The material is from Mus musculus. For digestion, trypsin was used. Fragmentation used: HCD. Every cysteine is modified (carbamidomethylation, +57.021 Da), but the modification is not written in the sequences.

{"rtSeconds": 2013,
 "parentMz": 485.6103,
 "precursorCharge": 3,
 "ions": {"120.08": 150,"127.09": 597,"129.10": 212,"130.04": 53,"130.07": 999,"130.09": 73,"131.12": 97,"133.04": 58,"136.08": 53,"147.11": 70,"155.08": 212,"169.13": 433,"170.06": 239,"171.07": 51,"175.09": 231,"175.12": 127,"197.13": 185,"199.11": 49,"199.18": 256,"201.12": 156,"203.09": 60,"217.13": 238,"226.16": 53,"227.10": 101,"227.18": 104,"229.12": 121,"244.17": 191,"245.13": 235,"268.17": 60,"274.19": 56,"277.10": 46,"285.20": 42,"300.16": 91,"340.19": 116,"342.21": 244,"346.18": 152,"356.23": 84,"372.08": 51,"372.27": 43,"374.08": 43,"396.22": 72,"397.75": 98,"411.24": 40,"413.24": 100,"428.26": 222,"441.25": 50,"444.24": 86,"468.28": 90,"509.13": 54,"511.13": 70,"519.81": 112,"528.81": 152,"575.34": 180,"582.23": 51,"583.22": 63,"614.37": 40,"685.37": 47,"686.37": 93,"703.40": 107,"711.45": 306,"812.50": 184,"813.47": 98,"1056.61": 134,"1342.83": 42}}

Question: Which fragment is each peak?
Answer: {"y1 +K": 147.11, "y2 +P": 244.17, "y3 +K": 372.27, "y6 +PEL": 711.45, "y6^2+": 356.23, "y7 +T": 812.50, "y9 +PF": 1056.61, "y9^2+": 528.81, "b2 +AM": 203.09, "y1-H2O": 129.10, "y1-NH3": 130.09, "y7-H2O^2+": 397.75, "y9-H2O^2+": 519.81, "a2": 175.09, "int(PEL)": 340.19, "int(PFT)": 346.18, "immonium F": 120.08}

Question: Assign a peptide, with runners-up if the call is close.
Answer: AMPVPFTPELKPK
Match confidence: near certain, 99%

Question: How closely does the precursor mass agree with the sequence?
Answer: The m/z should be 485.6074 in theory, so the error is +6.0 ppm.

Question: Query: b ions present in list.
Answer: b2.

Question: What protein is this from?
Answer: High mobility group nucleosome-binding domain-containing protein 5 (Hmgn5, Q9JL35), residues 23 to 35.